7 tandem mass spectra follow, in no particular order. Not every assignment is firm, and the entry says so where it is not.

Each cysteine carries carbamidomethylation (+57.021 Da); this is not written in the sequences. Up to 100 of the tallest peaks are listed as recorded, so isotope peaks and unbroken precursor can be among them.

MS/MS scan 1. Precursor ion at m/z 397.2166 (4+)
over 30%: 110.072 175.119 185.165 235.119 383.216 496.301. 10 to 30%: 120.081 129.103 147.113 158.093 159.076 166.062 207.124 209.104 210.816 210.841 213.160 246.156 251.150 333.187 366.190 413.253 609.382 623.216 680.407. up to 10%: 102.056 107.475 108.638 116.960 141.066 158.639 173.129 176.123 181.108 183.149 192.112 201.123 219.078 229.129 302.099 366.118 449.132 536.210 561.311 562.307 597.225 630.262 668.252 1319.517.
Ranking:
#1 VLPHADDASALLHAR (confidence 99%)
Peaks accounted for: 110.07 [Imm-H], 141.07 [internal AS-H2O], 158.09 [y1-NH3], 159.08 [internal AS], 175.12 [y1], 176.12 [y1 isotope], 181.11 [internal HA-CO], 185.17 [a2], 192.11 [y3 2+], 207.12 [internal PH-CO], 209.10 [internal HA], 213.16 [b2], 229.13 [y2-NH3], 235.12 [internal PH], 246.16 [y2], 251.15 [internal LH], 302.10 [internal ADD], 366.19 [y3-NH3], 383.22 [y3], 496.30 [y4], 536.21 [internal PHADD], 609.38 [y5]

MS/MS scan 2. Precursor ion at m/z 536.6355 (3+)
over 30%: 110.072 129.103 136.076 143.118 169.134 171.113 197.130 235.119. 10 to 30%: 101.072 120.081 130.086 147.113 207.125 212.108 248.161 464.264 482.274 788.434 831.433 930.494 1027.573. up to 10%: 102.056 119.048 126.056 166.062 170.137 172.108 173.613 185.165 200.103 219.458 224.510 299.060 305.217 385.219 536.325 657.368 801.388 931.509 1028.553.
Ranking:
#1 VPVAFRDDLLPHTK (confidence 90%)
Peaks accounted for: 110.07 [Imm-H], 120.08 [Imm-F], 129.10 [y1-H2O], 130.09 [y1-NH3], 143.12 [internal VA-CO], 147.11 [y1], 169.13 [a2], 170.14 [a2 isotope], 171.11 [internal VA], 197.13 [b2], 207.13 [internal PH-CO], 235.12 [internal PH], 248.16 [y2], 385.22 [y3], 464.26 [y4-H2O], 482.27 [y4]

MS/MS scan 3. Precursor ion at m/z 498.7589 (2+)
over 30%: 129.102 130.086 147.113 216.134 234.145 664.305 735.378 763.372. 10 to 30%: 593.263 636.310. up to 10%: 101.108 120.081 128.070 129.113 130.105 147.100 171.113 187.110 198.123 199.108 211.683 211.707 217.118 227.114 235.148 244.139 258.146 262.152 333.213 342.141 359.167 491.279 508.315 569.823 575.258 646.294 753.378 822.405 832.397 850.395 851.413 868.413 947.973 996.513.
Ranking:
#1 SRDFSAVSK (confidence 99%)
Peaks accounted for: 101.11 [Imm-K], 120.08 [Imm-F], 129.10 [y1-H2O], 129.11 [Imm-R], 130.09 [y1-NH3], 130.11 [y1-H2O isotope], 147.11 [y1], 171.11 [internal AV], 216.13 [y2-H2O], 217.12 [y2-NH3], 227.11 [b2-NH3], 234.15 [y2], 235.15 [y2 isotope], 244.14 [b2], 258.15 [internal SAV], 333.21 [y3], 342.14 [b3-NH3], 359.17 [b3], 491.28 [y5], 575.26 [b5-H2O], 593.26 [b5], 636.31 [a6], 646.29 [b6-H2O], 664.31 [b6], 735.38 [a7], 753.38 [y7], 763.37 [b7], 822.41 [a8], 832.40 [b8-H2O], 850.40 [b8], 996.51 [parent]

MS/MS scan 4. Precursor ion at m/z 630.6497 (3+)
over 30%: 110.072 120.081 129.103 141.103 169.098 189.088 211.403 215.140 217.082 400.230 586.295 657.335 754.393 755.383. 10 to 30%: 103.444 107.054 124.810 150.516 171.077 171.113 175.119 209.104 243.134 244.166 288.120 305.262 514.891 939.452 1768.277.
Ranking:
#1 SEAVLHAETPTPAADQPR (confidence 90%)
Peaks accounted for: 110.07 [Imm-H], 175.12 [y1], 189.09 [a2], 217.08 [b2], 288.12 [b3], 400.23 [y3], 586.30 [y5], 657.34 [y6], 754.39 [y7]

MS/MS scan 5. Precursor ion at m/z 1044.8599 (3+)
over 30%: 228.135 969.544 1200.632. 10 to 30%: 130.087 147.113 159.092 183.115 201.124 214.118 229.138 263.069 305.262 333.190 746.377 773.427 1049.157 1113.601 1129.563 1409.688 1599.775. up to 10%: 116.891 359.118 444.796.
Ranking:
#1 LNVGPPDSHLVIDM[+15.9949]AEDISGSPVAQGLAWK (confidence 60%)
#2 other (confidence 40%)
Peaks accounted for: 130.09 [y1-NH3], 147.11 [y1], 159.09 [Imm-W], 201.12 [internal IS], 214.12 [internal NV], 228.14 [b2], 229.14 [b2 isotope], 263.07 [internal DM[+15.9949]], 333.19 [y2], 773.43 [y7], 969.54 [y9], 1113.60 [y11], 1200.63 [y12]

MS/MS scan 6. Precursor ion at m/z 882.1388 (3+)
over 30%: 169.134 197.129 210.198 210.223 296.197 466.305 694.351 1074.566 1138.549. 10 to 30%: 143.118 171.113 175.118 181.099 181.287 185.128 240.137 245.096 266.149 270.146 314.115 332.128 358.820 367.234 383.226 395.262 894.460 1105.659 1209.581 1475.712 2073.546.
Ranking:
#1 AVPVVVGTPTAISTAAAPM[+15.9949]SLPASTYR (confidence 90%)
Peaks accounted for: 143.12 [a2], 169.13 [internal VP-CO], 171.11 [b2], 175.12 [y1], 185.13 [internal AI], 197.13 [internal VP], 245.10 [internal PM[+15.9949]], 270.15 [internal PTA], 296.20 [internal VPV], 314.12 [internal PM[+15.9949]S-H2O], 332.13 [internal PM[+15.9949]S], 367.23 [b4], 383.23 [internal PTAI], 395.26 [internal VPVV], 466.31 [b5], 694.35 [y6], 894.46 [y8], 1105.66 [b12], 1138.55 [y10], 1209.58 [y11]

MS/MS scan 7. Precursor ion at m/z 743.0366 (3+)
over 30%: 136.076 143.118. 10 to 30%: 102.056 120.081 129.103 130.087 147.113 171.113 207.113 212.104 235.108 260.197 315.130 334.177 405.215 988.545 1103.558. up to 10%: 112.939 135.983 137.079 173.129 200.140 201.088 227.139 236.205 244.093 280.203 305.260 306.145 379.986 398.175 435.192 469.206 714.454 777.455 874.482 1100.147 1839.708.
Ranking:
#1 AVYAYAENIEDPNSLM[+15.9949]AVLK (confidence 90%)
Peaks accounted for: 102.06 [Imm-E], 129.10 [y1-H2O], 130.09 [y1-NH3], 136.08 [Imm-Y], 137.08 [Imm-Y isotope], 143.12 [a2], 147.11 [y1], 171.11 [b2], 201.09 [internal AE], 207.11 [internal YA-CO], 212.10 [internal PN], 235.11 [internal YA], 244.09 [internal EN], 260.20 [y2], 306.15 [internal AYA], 315.13 [internal AEN], 334.18 [b3], 405.22 [b4], 469.21 [internal YAYA], 777.46 [y7], 988.55 [y9]

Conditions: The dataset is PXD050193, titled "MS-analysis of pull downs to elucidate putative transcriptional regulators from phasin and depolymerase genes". In terms of species, the sample is from Cupriavidus necator H16. Peptides were generated by digestion with trypsin. Data were collected on Q Exactive HF. Peaks come from MaxQuant's processed lists, in which most multiply charged fragments are given as 1+.